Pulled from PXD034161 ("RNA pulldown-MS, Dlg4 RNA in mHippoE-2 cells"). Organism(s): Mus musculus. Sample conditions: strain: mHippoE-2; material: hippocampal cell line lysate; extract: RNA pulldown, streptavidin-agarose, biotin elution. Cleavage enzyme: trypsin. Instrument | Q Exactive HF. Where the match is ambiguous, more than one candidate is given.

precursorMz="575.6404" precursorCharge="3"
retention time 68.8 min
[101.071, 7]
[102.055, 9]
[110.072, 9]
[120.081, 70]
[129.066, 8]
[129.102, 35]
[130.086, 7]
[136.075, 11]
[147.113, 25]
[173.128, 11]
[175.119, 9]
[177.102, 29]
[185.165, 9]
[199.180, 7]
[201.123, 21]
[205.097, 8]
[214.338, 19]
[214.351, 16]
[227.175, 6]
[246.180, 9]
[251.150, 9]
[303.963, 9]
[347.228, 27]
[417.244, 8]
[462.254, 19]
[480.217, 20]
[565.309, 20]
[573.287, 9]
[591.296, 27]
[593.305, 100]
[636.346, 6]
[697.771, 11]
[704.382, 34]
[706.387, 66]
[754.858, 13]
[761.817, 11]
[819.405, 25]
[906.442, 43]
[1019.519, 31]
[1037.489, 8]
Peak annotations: y1+ at 147.113, y2+ at 246.180, y3+ at 347.228, y4+ at 462.254, y5+ at 591.296, y6+ at 704.382, y7+ at 819.405, y8+ at 906.442, y9+ at 1019.519, b2+ at 251.150, b4+ at 480.217, b5+ at 593.305, b6+ at 706.387, y1-H2O+ at 129.102, y1-NH3+ at 130.086, y5-H2O+ at 573.287, a5+ at 565.309, int(IS-CO) at 173.128, int(LI-CO) at 199.180, int(IS) at 201.123, int(LI) at 227.175, imm. E at 102.055, imm. H at 110.072
Leading candidate: LHDNLIISDLEN[Deamidated]TVK 0.99
Mods: deamidation on N12
Formula: C75H125N19O27
Backbone bonds with an ion: 12 of 14
From protein: Cytospin-A (Specc1l, Q2KN98)
Measured neutral mass: 1723.899 Da